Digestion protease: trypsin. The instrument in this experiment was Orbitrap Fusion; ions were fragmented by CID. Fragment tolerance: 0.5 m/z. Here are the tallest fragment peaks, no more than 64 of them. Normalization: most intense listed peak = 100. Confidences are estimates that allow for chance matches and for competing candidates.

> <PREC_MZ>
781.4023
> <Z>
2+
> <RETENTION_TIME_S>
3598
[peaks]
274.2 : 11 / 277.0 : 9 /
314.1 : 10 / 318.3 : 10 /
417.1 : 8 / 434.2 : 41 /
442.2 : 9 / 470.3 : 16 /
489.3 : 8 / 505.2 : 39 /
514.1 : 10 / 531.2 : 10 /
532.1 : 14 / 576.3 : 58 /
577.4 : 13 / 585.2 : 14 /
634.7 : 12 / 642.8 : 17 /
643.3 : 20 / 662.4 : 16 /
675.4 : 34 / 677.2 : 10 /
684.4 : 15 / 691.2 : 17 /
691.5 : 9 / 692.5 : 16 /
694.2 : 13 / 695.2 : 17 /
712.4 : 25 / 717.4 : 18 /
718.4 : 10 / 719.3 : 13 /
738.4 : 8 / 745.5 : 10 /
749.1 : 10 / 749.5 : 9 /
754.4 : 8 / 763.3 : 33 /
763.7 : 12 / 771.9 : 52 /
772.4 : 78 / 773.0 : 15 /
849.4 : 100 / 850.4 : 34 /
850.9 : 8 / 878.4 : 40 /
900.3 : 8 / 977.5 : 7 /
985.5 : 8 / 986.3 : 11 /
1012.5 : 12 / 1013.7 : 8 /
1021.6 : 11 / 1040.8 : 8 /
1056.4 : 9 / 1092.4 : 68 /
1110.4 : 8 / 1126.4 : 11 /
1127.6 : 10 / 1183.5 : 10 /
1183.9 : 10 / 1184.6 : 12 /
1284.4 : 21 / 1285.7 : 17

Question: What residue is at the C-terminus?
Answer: K, that is, lysine.

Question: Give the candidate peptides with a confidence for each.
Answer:
- VITGVDVTDSASVNGK - 98%

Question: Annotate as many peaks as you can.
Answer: b3+ = 314.1, y3+ = 318.3, a5+ = 442.2, b5+ = 470.3, y10++ = 489.3, b6+ = 585.2, y7+ = 662.4, y14++ = 675.4, b7+ = 684.4, p-H2O++ = 772.4, y9+ = 878.4, b9+ = 900.3, y10+ = 977.5, y11+ = 1092.4

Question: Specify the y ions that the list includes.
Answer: y3, y7, y9, y10, y11 and y14.

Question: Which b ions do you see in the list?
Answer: b3, b5, b6, b7 and b9.

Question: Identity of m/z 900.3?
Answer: The annotation at m/z 900.3 is b9+, which stands for the first 9 residues (VITGVDVTD), charge 1+.

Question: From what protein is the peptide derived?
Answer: Protochlorophyllide reductase (AB1Y20_007409, A0AB34IXR2), residues 139 to 154.